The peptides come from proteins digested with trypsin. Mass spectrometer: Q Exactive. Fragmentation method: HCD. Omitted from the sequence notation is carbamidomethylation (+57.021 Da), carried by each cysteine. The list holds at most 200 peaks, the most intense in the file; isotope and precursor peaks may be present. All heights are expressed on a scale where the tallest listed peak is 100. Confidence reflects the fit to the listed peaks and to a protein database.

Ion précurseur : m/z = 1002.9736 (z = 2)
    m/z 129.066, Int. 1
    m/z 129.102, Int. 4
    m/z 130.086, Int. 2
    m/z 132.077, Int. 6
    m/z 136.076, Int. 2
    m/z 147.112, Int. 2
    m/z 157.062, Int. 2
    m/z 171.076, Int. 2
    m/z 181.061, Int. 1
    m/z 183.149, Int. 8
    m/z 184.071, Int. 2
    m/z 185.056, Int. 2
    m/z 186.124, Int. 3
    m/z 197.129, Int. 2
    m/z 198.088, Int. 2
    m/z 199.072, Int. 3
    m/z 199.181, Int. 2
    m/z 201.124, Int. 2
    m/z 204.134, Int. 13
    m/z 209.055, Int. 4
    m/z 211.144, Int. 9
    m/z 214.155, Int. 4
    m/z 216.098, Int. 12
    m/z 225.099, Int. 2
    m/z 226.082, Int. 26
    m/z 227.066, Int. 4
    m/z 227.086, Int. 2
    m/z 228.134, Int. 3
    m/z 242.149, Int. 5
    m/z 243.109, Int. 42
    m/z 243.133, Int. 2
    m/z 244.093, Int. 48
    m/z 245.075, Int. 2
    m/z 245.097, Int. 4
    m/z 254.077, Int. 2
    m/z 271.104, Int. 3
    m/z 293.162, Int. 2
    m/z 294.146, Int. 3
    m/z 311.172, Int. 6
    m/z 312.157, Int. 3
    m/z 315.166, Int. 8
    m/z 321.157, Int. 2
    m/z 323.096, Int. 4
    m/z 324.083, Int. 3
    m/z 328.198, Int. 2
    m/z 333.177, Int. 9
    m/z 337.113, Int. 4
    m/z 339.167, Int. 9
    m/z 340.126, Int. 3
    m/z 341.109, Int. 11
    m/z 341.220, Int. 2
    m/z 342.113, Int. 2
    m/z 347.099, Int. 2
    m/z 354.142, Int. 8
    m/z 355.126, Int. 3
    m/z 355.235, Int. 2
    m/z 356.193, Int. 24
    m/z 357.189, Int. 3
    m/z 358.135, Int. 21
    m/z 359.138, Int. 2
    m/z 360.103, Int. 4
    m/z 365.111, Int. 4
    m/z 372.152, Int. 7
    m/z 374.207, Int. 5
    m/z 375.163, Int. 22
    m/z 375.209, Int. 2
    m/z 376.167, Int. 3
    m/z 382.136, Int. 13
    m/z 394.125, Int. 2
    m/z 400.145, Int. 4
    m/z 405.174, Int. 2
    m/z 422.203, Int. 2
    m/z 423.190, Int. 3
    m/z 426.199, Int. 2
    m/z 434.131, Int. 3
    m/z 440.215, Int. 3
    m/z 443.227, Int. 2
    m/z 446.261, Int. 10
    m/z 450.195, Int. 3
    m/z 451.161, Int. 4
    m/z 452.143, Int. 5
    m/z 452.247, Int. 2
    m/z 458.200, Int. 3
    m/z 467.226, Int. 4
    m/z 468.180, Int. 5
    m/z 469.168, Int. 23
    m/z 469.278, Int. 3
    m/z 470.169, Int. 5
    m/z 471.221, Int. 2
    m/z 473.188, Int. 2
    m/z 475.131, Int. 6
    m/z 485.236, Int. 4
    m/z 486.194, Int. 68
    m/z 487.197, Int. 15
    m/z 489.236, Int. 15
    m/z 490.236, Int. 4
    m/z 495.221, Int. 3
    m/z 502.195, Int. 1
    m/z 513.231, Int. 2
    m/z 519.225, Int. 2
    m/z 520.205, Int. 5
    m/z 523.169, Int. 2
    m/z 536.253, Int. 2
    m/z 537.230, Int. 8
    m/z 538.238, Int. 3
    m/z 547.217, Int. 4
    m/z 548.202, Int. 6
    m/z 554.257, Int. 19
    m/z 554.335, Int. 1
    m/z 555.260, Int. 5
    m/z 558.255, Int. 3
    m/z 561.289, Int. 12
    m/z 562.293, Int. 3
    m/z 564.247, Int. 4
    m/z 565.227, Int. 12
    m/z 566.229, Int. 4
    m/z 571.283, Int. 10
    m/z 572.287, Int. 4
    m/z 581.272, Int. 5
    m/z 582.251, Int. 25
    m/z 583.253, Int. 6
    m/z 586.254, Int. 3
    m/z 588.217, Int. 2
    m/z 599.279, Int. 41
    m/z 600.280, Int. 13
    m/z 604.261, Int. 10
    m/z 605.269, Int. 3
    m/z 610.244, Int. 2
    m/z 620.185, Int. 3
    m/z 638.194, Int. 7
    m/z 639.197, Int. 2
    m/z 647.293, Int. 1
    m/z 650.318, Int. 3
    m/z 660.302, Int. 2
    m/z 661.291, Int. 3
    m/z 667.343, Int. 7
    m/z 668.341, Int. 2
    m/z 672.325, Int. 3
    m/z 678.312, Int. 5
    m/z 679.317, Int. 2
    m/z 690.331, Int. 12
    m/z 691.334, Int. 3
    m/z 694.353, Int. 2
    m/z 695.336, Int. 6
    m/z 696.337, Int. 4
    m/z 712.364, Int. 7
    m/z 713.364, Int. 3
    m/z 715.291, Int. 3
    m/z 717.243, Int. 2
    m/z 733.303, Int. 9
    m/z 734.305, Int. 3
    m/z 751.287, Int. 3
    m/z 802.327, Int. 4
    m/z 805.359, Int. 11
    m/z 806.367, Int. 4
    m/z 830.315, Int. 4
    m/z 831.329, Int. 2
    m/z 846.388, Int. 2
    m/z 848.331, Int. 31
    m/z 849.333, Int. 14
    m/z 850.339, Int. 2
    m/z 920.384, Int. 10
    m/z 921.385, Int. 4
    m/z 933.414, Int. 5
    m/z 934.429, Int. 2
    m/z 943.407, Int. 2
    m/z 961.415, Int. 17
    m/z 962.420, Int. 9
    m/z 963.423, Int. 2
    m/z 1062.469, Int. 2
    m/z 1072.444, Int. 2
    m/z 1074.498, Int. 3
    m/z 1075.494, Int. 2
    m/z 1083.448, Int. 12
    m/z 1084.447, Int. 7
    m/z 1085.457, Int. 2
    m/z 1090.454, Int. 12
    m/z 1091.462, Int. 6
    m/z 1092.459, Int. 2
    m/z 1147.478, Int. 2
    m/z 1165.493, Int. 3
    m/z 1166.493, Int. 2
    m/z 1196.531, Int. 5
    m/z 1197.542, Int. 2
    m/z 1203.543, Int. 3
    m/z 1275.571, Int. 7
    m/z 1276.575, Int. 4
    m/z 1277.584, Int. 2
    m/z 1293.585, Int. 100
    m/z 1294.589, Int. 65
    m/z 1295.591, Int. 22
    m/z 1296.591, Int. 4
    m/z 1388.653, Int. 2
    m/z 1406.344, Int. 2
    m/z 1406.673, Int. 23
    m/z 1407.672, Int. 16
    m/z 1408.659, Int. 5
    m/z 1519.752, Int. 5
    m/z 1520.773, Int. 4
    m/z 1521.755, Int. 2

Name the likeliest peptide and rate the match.
NENQIIPLYDDEDIEGK
Assignment confidence: very high

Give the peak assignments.
147.112  y1
204.134  y2
333.177  y3
446.261  y4
561.289  y5
690.331  y6
805.359  y7
920.384  y8
1083.448  y9
1196.531  y10
1293.585  y11
647.293  y11^2
1406.673  y12
1519.752  y13
244.093  b2
358.135  b3
486.194  b4
599.279  b5
712.364  b6
129.102  y1-H2O
130.086  y1-NH3
186.124  y2-H2O
315.166  y3-H2O
672.325  y6-H2O
1275.571  y11-H2O
1388.653  y12-H2O
226.082  b2-H2O
227.066  b2-NH3
340.126  b3-H2O
341.109  b3-NH3
468.180  b4-H2O
469.168  b4-NH3
581.272  b5-H2O
582.251  b5-NH3
694.353  b6-H2O
695.336  b6-NH3
216.098  a2
458.200  a4
571.283  a5
183.149  int IP-CO
211.144  int IP
214.155  int QI-CO
242.149  int QI
243.109  int NQ
243.133  int IE
245.075  int DE
354.142  int ENQ-H2O
355.235  int QII
356.193  int NQI
360.103  int DDE
372.152  int ENQ
374.207  int PLY
394.125  int YDD
469.278  int NQII
473.188  int DEDI
475.131  int DDED
485.236  int ENQI
489.236  int PLYD
523.169  int YDDE
604.261  int PLYDD
733.303  int PLYDDE
136.076  Imm-Y
227.086  b2-H2O M+1
245.097  b2 M+1
342.113  b3-NH3 M+1
359.138  b3 M+1
375.209  int PLY M+1
470.169  b4-NH3 M+1
487.197  b4 M+1
490.236  int PLYD M+1
562.293  y5 M+1
572.287  a5 M+1
583.253  b5-NH3 M+1
600.280  b5 M+1
605.269  int PLYDD M+1
691.334  y6 M+1
696.337  b6-NH3 M+1
713.364  b6 M+1
734.305  int PLYDDE M+1
806.367  y7 M+1
921.385  y8 M+1
1084.447  y9 M+1
1085.457  y9 M+2
1197.542  y10 M+1
1276.575  y11-H2O M+1
1277.584  y11-H2O M+2
1294.589  y11 M+1
1295.591  y11 M+2
1296.591  y11 M+3
1407.672  y12 M+1

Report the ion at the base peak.
That peak, m/z 1293.585, is y11: the last 11 residues (PLYDDEDIEGK), charge 1+.

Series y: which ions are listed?
y1, y2, y3, y4, y5, y6, y7, y8, y9, y10, y11, y12 and y13.

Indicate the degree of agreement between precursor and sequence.
By calculation the m/z is 1002.9735, which means an error of +0.1 ppm.

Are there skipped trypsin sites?
None.